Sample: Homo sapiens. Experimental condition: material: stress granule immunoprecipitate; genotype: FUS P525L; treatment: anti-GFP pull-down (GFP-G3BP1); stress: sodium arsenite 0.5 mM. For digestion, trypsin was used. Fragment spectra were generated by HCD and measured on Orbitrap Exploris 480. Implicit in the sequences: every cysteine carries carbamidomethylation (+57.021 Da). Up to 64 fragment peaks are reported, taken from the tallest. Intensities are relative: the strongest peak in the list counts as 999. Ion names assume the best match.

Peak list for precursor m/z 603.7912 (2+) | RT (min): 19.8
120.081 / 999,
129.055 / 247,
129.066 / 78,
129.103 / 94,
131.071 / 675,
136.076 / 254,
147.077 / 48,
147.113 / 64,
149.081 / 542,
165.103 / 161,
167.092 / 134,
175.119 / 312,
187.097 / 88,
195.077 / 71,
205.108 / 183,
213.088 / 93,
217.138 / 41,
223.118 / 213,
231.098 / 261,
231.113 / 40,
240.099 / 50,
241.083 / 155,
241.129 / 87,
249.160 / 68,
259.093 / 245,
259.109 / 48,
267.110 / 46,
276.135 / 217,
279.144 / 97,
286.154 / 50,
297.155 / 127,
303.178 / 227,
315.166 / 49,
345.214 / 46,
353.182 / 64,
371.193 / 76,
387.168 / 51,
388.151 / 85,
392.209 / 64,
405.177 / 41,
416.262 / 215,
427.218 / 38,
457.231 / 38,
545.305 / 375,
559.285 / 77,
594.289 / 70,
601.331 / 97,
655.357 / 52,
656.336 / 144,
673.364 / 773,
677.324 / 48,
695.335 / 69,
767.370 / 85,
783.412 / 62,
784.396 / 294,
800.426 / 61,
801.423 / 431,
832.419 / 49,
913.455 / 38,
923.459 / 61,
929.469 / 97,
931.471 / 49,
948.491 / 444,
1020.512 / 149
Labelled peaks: 175.119 [y1] | 303.178 [y2] | 416.262 [y3] | 545.305 [y4] | 673.364 [y5] | 801.423 [y6] | 948.491 [y7] | 259.093 [b2] | 286.154 [y2-NH3] | 655.357 [y5-H2O] | 656.336 [y5-NH3] | 783.412 [y6-H2O] | 784.396 [y6-NH3] | 392.209 [y6-H2O++] | 931.471 [y7-NH3] | 241.083 [b2-H2O] | 388.151 [b3-H2O] | 231.098 [a2] | 276.135 [internal FQ] | 353.182 [internal QEI-H2O] | 371.193 [internal QEI] | 387.168 [internal EFQ-H2O] | 405.177 [internal EFQ] | 120.081 [imm F]
Shortlist:
- EEFQQEIQR [99%]
Modifications: none; Formula: C51H79N15O19; Monoisotopic mass: 1205.5677 Da; Precursor mass error: +0.2 ppm; Share of listed intensity explained: 55%; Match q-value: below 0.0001; Protein: Pericentrin (PCNT, O95613); Location: 1493-1501; Protein's organism: Homo sapiens; Precursor neutral mass: 1205.568 Da